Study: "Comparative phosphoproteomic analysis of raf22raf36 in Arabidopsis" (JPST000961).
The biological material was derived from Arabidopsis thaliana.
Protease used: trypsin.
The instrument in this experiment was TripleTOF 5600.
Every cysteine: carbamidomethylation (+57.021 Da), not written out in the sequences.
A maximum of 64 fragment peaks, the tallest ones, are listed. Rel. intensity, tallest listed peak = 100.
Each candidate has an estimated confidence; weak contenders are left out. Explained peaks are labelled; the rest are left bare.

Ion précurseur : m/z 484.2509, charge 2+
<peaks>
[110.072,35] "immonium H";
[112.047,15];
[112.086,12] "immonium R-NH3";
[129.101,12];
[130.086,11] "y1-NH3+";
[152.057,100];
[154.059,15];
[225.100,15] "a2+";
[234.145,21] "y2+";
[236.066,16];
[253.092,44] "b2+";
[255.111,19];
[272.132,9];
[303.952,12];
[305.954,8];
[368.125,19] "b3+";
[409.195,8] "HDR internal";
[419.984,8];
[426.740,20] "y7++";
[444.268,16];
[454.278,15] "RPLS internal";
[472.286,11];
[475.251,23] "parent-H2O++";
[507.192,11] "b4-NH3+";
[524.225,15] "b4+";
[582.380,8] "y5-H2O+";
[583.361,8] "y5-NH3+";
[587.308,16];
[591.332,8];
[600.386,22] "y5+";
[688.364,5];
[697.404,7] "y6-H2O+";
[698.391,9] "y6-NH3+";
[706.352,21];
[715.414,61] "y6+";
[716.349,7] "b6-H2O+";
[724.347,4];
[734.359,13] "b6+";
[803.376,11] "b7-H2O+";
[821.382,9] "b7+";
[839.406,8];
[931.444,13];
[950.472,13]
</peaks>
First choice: DHDRPLSK
Match confidence: 0.99
Modifications: none; Elemental formula: C40H66N14O14; Error: -1.1 ppm; Explained intensity: 55%; Bonds covered: 6 of 7; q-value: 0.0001; Observed mass: 966.487 Da